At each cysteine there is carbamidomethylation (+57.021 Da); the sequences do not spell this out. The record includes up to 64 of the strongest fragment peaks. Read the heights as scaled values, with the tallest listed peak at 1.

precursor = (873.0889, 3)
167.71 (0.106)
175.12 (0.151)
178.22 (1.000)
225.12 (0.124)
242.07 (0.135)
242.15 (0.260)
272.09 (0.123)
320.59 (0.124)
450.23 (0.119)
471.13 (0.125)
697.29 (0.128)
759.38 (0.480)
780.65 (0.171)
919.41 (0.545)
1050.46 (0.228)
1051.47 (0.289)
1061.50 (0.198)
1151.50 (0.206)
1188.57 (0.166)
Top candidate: LQQQLQDIK[+114.0429]EQTMCPVCLDR
P(correct): 90%
Runners-up: none in contention
Modified residues: a diglycine remnant of ubiquitin on K9; Calculated mass: 2616.2458 Da; Bonds covered: 6 of 19; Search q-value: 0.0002; Order taken from the database: L1-Q2, Q3-Q11, P15-D19
Matched peaks:
175.12	y1
759.38	y6
919.41	y7
1050.46	y8
1151.50	y9
1188.57	y18++
242.15	b2
225.12	b2-NH3
1051.47	y8 M+1

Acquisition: The sample was prepared from Homo sapiens. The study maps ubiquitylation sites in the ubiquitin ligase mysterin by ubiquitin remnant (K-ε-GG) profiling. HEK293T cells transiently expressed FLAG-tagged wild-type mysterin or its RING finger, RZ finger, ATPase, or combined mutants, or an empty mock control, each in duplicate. Sample conditions: strain: HEK293T; material: cells; genotype: mysterin RING finger and ATPase mutant (H4014N/K2426A/K2775A) overexpression; extract: K-ε-GG ubiquitin remnant peptide enrichment. The proteins were cleaved with trypsin. Spectra were acquired by HCD fragmentation; the instrument was Orbitrap Fusion Lumos.